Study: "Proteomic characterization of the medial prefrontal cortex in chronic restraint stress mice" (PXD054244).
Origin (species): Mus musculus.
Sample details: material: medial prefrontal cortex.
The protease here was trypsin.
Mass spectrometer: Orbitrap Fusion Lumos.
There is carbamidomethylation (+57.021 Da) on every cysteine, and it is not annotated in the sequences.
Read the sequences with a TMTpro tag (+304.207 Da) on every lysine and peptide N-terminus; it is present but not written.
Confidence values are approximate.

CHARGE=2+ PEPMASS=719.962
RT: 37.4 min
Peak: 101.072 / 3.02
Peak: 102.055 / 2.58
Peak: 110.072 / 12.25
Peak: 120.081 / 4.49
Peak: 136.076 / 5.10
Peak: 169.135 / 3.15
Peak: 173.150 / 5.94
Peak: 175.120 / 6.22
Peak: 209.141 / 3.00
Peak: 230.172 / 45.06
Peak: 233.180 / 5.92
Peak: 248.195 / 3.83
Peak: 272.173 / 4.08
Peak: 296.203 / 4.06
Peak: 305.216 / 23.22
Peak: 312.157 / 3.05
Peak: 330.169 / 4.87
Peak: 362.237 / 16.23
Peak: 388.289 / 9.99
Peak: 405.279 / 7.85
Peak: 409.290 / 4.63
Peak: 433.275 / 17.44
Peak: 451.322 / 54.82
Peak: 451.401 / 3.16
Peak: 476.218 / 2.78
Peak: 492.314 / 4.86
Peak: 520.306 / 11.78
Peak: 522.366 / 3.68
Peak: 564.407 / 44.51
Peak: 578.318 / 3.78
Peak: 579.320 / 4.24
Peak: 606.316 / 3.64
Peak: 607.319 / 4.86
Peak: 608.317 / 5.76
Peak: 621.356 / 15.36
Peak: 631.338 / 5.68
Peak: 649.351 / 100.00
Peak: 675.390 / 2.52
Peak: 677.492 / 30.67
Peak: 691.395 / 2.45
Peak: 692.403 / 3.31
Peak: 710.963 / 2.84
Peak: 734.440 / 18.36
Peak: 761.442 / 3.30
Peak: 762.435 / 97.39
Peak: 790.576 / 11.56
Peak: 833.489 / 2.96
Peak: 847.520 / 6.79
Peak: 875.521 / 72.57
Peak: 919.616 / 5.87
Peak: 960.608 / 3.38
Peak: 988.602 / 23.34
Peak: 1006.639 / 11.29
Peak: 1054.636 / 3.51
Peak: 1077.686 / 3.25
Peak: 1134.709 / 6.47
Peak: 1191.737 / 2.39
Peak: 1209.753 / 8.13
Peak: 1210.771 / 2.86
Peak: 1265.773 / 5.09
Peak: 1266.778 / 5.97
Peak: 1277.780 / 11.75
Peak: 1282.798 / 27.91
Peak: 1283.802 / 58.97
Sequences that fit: {"GASEIILK": "low, 50%", "GASEILLK": "low, 50%"}
Fragment ions for the first candidate: immonium E (102.06) | tag ion (305.22) | internal SEI-H2O (312.16) | internal SEI (330.17) | b1 (362.24) | a2 (405.28) | b2 (433.28) | y1 (451.32) | a3 (492.31) | b3 (520.31) | y2 (564.41) | a4 (621.36) | b4-H2O (631.34) | b4 (649.35) | y3 (677.49) | precursor-H2O^2 (710.96) | a5 (734.44) | b5 (762.44) | y4 (790.58) | a6 (847.52) | b6 (875.52) | y5 (919.62) | a7 (960.61) | b7 (988.60) | y7 (1077.69)